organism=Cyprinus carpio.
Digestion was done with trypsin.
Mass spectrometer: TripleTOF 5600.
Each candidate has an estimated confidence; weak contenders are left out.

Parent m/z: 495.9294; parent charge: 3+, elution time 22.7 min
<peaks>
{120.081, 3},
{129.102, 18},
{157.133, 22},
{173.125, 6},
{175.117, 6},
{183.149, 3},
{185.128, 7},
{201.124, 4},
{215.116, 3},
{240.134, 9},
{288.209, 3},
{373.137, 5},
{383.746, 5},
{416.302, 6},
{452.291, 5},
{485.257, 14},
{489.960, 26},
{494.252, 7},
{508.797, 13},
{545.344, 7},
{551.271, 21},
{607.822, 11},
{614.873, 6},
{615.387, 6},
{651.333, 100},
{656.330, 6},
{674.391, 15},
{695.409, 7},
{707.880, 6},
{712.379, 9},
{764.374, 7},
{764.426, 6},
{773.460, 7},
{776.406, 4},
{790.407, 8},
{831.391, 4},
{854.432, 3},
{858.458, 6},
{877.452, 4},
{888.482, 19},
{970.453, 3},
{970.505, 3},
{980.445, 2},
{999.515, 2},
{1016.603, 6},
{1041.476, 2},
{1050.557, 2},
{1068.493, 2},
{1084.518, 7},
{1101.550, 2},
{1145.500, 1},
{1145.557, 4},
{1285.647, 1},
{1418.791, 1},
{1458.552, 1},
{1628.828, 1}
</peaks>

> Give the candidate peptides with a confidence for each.
* ALSLNEENLGNRR, 99%

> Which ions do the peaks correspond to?
157.133 [a2]; 175.117 [y1]; 185.128 [b2]; 201.124 [internal LS]; 373.137 [internal NEE]; 485.257 [y4-NH3]; 494.252 [y8(2+)]; 551.271 [y9(2+)]; 607.822 [y10(2+)]; 651.333 [y11(2+)]; 656.330 [b12(2+)]; 707.880 [y12(2+)]; 712.379 [y6-NH3]; 858.458 [y7]; 970.453 [y8-NH3]; 1084.518 [y9-NH3]; 1101.550 [y9]